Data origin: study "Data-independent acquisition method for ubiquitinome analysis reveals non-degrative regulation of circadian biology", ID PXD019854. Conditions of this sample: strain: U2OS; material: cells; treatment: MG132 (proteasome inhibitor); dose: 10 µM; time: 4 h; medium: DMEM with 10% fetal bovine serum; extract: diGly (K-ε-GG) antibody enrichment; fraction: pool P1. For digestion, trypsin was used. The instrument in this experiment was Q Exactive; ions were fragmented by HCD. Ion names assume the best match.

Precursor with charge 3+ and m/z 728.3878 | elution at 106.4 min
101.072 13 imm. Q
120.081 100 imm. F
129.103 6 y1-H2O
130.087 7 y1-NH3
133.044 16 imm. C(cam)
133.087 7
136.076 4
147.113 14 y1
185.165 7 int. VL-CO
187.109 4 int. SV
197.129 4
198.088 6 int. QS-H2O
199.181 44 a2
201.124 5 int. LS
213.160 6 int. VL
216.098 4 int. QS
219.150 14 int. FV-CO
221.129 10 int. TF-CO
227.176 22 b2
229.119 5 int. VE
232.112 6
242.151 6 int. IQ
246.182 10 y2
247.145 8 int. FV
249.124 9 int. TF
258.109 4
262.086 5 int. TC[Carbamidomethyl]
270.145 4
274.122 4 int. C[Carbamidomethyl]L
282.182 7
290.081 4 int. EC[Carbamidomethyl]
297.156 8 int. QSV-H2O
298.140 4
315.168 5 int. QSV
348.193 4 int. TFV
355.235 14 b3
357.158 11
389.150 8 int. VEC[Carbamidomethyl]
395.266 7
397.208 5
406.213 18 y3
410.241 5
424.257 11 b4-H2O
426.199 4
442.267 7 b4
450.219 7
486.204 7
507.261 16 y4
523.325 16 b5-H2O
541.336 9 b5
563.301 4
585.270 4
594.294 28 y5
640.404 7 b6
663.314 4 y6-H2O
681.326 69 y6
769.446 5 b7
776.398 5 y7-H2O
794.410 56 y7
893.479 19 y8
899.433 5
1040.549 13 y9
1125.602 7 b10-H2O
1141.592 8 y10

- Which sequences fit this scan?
  * LIQSVVEC[Carbamidomethyl]LTFVLSSTC[Carbamidomethyl]VK 0.99

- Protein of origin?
  TELO2-interacting protein 1 homolog (TTI1, O43156), residues 70 to 88.

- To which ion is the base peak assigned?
  The ion at m/z 120.081 is imm. F, corresponding to the immonium ion of phenylalanine.

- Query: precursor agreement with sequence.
  Computed m/z 728.3865, giving +1.7 ppm error.